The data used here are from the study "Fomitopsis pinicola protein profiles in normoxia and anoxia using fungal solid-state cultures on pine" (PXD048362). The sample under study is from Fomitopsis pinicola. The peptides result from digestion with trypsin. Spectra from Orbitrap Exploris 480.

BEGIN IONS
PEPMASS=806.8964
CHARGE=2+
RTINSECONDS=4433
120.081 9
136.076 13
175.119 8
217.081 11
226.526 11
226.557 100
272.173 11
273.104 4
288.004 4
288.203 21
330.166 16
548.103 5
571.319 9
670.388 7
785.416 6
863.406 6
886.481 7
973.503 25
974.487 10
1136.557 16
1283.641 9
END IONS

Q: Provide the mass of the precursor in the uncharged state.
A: It comes to 1611.778 Da, via (m/z − 1.00728) × 2.

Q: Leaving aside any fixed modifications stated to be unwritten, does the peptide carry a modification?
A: Negative.

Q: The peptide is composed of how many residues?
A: It has 14 residues.

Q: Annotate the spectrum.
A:
* 175.119 = y1
* 288.203 = y2
* 571.319 = y5
* 670.388 = y6
* 785.416 = y7
* 973.503 = y9
* 1136.557 = y10
* 217.081 = b2
* 330.166 = b3
* 120.081 = immonium F
* 136.076 = immonium Y

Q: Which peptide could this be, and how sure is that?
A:
#1 TDLFYSTDVAPDIR: 99%

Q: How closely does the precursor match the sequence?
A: The m/z calculates to 806.8963, so the error is +0.1 ppm.

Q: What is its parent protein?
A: PSP1-domain-containing protein (DAEQUDRAFT_747629, A0A165L6Z4, Daedalea quercina), residues 514 to 527 (other genes whose proteins hold it: 1).

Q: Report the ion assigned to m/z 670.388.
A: The ion at m/z 670.388 is y6, corresponding to the last 6 residues (VAPDIR), charge 1+.

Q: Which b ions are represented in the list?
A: b2 and b3.